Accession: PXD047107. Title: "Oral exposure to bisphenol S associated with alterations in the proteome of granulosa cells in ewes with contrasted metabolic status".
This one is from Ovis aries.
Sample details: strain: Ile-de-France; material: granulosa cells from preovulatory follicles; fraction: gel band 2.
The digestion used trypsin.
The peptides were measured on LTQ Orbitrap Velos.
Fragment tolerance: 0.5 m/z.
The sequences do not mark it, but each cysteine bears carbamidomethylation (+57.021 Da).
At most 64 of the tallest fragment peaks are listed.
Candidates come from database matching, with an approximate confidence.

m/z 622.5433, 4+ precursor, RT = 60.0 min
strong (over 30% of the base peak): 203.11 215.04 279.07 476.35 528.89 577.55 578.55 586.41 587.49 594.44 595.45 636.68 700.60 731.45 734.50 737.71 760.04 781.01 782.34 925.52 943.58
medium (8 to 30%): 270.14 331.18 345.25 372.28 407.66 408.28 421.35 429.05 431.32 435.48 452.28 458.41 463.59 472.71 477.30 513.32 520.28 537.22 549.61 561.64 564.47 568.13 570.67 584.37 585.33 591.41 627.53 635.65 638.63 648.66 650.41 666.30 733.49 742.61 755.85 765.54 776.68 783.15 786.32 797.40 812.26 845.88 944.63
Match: MM[Oxidation]EEIM[Oxidation]KYETLISNHESTIR (0.55); M[Oxidation]MEEIM[Oxidation]KYETLISNHESTIR (0.40)
The peaks do not settle the modification site.
Measured neutral mass: 2486.144 Da
Interpreted peaks, assuming the first: y4 (476.35) | y6 +HE (742.61) | y7(2+) +N (429.05) | y8 +S (943.58) | y9(2+) +I (528.89) | y10(2+) +L (585.33) | y12(2+) +ET (700.60) | y13(2+) +Y (782.34) | b2 +MM[Oxidation] (279.07) | b3 +E (408.28) | b4 +E (537.22) | b5 +I (650.41) | b6 +M[Oxidation] (797.40) | b7 +K (925.52) | y4-18 (458.41) | y4 iso1 (477.30) | y8 iso1 (944.63)